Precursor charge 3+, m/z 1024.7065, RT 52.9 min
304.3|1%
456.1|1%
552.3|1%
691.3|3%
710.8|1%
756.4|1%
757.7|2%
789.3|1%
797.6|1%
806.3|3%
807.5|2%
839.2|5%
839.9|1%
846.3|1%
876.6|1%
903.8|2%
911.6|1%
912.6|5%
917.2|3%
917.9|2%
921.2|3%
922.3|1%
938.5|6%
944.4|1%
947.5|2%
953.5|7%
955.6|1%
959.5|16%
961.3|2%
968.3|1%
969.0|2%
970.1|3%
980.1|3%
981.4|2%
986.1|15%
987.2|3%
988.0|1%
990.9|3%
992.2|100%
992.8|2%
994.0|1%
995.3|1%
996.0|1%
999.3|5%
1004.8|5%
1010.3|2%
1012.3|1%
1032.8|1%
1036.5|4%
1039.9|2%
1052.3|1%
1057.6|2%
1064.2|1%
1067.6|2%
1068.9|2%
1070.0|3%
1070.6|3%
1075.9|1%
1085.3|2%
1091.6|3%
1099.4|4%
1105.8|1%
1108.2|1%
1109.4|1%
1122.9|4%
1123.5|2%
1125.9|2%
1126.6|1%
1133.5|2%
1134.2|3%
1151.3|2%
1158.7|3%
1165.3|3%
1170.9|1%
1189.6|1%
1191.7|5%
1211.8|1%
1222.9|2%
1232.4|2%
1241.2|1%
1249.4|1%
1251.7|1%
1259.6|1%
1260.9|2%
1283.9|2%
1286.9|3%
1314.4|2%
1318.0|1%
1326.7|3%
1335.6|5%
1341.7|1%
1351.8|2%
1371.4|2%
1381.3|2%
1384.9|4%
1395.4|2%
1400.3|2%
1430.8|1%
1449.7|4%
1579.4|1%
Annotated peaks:
806.3  y6
921.2  y7
1036.5  y8
1381.3  y11
839.2  y13^2
986.1  b8
1099.4  b9
1395.4  b11
1191.7  b19^2
1335.6  b21^2
1384.9  b22^2
1449.7  b23^2
1133.5  y9-18
938.5  y15-98^2
912.6  b15-98^2
970.1  b16-98^2
992.2  precursor-98^3
807.5  y6 M+1
922.3  y7 M+1
987.2  b8 M+1
Putative peptide: IKYFGFDDLS[+79.9663]ES[+79.9663]EDDDDDDC[+57.0215]QVER (confidence 0.99)
Modifications: phosphorylation on S10, phosphorylation on S12 and carbamidomethylation on C20 | Calculated mass: 3071.0941 Da | Error: +1.2 ppm | Intensity explained: 51% | Cleavages seen: 11 of 23 | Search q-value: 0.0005 | Source protein: Wings apart-like protein homolog (Wapl, Q65Z40) | Species: Mus musculus | Measured neutral mass: 3071.098 Da | Order taken from the database: I1-D8, S10-E11, S12-E13, C20-Q21

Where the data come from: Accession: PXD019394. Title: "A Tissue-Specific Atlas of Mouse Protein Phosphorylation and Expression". Sample organism: Mus musculus. Tissue protein extracts separated by SDS-PAGE (65 µg), gel slices digested in-gel with trypsin; phosphopeptides enriched by SCX fractionation and IMAC; LC-MS/MS on LTQ-Velos-Orbitrap. Recorded for this sample: run type: fraction series; material: testis; extract: phosphopeptides, SCX-IMAC enrichment; fraction: 11. Digestion was done with trypsin. Acquired with CID fragmentation. The fragment scans are low resolution (about ±0.5 m/z).